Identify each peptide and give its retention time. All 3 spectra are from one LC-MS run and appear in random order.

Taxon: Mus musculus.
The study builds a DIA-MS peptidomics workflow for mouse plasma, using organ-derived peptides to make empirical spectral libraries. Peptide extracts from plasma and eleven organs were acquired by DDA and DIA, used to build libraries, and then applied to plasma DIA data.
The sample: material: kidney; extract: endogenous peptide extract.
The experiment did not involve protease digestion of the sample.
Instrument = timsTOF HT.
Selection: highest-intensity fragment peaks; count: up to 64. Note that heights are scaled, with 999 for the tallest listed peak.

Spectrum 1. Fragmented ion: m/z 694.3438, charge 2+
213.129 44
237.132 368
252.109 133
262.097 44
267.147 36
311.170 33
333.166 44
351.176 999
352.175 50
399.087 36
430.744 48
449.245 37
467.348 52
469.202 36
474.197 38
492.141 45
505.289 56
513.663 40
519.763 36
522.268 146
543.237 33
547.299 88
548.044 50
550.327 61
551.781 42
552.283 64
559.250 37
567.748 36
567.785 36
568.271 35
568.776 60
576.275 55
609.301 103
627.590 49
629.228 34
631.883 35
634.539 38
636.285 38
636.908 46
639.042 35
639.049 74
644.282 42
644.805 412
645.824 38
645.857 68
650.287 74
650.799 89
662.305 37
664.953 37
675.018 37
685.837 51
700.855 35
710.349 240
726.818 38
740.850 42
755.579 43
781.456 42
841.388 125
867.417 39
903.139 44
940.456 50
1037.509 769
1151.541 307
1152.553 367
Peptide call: VHNPVMTSPSRY, 99%
Annotation:
b2 237.132
internal HN 252.109
internal NPV 311.170
b3-H2O 333.166
b3 351.176
y4 522.268
b5 547.299
y10 2+ 576.275
y5 609.301
y11-NH3 2+ 636.285
y11 2+ 644.805
precursor-NH3 2+ 685.837
y6 710.349
y7 841.388
y8 940.456
y9 1037.509
y10 1151.541
y10 isotope 1152.553
Recorded at 13.0 min

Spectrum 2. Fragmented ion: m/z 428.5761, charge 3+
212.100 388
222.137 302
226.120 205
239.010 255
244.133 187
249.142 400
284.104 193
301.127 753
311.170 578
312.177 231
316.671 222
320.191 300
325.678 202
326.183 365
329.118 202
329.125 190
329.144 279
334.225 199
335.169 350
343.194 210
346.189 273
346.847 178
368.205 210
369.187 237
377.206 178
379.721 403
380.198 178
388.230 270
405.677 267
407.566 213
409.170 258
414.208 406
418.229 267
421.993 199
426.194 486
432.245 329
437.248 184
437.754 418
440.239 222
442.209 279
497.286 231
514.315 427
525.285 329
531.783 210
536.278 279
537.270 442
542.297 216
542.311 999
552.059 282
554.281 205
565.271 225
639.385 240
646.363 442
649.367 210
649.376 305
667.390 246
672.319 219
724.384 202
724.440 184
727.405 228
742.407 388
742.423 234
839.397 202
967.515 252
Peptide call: KIYHPNVDKLG, 99%
Annotation:
b6-H2O 2+ 368.205
b6 2+ 377.206
b3-NH3 388.230
b7-NH3 2+ 418.229
y4 432.245
y8 2+ 440.239
a4 514.315
b4-NH3 525.285
b4 542.311
y7 742.407
b8 967.515
Recorded at 11.8 min

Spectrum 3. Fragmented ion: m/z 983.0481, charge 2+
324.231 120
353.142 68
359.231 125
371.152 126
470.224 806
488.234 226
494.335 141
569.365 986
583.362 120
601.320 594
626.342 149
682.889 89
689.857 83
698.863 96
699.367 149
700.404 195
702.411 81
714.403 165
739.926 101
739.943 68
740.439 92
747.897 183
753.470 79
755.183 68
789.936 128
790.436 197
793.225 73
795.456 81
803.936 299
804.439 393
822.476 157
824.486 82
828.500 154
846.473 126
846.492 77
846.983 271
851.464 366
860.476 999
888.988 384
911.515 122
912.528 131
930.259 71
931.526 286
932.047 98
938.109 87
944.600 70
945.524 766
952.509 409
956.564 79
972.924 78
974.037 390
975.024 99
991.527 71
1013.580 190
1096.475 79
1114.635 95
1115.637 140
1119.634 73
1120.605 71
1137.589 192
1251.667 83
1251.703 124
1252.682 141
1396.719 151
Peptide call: [Acetyl]-TASSVLLHTGQKMPLIGLG, 99%
Annotation:
y4 359.231
b4-H2O 371.152
b5-H2O 470.224
b5 488.234
internal PLIGL 494.335
y6 569.365
b6 601.320
y12 2+ 626.342
y13 2+ 682.889
b13-H2O 2+ 689.857
b13 2+ 698.863
b13 2+ isotope 699.367
y7 700.404
b7 714.403
b15 2+ 803.936
b15 2+ isotope 804.439
y8 828.500
b8 851.464
b16 2+ 860.476
b17 2+ 888.988
y18 2+ 911.515
b18 2+ 945.524
b9 952.509
y9 956.564
precursor-H2O 2+ 974.037
b10-H2O 991.527
y10 1013.580
y11 1114.635
b11 1137.589
b13 1396.719
Recorded at 46.0 min